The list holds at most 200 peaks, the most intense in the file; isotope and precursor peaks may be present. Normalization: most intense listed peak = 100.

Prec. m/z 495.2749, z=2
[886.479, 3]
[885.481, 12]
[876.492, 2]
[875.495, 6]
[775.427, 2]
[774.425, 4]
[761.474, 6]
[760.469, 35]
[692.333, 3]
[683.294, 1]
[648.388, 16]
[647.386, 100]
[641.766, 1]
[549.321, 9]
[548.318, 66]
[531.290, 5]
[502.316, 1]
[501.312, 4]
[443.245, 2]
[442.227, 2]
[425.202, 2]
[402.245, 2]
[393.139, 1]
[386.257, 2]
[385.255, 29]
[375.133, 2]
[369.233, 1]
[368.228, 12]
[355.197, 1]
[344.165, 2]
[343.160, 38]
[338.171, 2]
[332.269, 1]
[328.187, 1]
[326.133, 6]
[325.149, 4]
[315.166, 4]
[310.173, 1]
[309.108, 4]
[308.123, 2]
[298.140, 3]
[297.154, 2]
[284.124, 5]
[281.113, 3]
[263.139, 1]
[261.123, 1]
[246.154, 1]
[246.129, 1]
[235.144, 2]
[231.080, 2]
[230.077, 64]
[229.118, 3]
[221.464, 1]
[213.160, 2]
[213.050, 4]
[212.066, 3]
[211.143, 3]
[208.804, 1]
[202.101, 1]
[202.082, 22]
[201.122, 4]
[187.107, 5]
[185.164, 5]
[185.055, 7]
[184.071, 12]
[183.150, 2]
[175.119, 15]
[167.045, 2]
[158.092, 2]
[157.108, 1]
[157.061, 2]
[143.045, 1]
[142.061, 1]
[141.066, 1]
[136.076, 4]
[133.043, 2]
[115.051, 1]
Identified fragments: y1 +R (175.119); y3 +PI (385.255); y4 +Y (548.318); y5 +V (647.386); y6 +I (760.469); y7 +D (875.495); b2 +ND (230.077); b3 +I (343.160); b4 +V (442.227); y1-H2O (157.108); y1-NH3 (158.092); y3-NH3 (368.228); y4-NH3 (531.290); b2-H2O (212.066); b2-NH3 (213.050); b3-H2O (325.149); b3-NH3 (326.133); b4-NH3 (425.202); a2 (202.082); a3 (315.166); int(PI-CO) (183.150); int(IV-CO) (185.164); int(DI-CO) (201.122); int(PI) (211.143); int(IV) (213.160); int(DI) (229.118); int(VY-CO) (235.144); int(YP) (261.123); int(VY) (263.139); int(DIV) (328.187); immonium Y (136.076); b2 13C (231.080); b3 13C (344.165); y3-NH3 13C (369.233); y3 13C (386.257); y4 13C (549.321); y5 13C (648.388); y6 13C (761.474); y7 13C (876.492)
ID: NDIVYPIR
Est. probability: 99%
Modified residues: none; Calculated mass: 988.5342 Da; Error: +1.1 ppm; Bond coverage: 6 of 7; From protein: Alpha-1,4 glucan phosphorylase (AXG93_4145s1050, A0A176WM91); Position in protein: 258-265; Taxon: Marchantia polymorpha

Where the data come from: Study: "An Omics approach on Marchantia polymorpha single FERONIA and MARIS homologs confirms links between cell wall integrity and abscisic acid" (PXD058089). The biological material was derived from Marchantia polymorpha. Sample conditions: run type: fraction series; material: thallus with rhizoids; pooled conditions: Tak-1, Tak-2, Mpfer-1, Mpmri-1; extract: strong cation exchange fractionation; fraction: SCX fraction 6. Protease for the digest: trypsin. Fragmentation was carried out by HCD, with Q Exactive Plus as the instrument.